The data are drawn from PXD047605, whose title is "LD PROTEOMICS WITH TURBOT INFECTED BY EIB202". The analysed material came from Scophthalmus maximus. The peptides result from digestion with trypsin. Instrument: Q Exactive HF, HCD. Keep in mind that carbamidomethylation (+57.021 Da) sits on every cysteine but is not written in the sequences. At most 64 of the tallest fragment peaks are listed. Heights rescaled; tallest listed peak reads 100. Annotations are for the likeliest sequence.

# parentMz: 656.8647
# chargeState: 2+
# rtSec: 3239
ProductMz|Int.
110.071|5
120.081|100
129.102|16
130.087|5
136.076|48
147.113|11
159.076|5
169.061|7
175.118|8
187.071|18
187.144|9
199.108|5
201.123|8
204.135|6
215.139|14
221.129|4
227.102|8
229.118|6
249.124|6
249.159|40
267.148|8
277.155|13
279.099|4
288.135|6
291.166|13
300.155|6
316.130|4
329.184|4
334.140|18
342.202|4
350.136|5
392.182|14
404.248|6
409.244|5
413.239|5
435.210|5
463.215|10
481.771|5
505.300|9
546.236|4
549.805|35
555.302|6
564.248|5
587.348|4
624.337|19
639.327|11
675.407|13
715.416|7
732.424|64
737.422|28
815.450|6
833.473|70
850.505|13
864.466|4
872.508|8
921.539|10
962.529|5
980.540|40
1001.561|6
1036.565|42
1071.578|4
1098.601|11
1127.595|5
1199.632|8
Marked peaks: y1-H2O = 129.102 | y1-NH3 = 130.087 | imm Y = 136.076 | y1 = 147.113 | a2 = 249.159 | b2 = 277.155 | internal DAI = 300.155 | internal LSQ = 329.184 | internal YDA = 350.136 | b3 = 392.182 | y3 = 409.244 | internal DAIL = 413.239 | b4 = 463.215 | y5 = 624.337 | y6 = 737.422 | y7-NH3 = 833.473 | y7 = 850.505 | y8 = 921.539 | y9 = 1036.565 | y10 = 1199.632
Call: LYDAILSQYVK - confident
Molecular formula: C62H97N13O18; Monoisotopic mass: 1311.7075 Da; Share of listed intensity explained: 41%; Bond coverage: 8 of 10; Order not shown by the fragments: S7-Q8, Y9-V10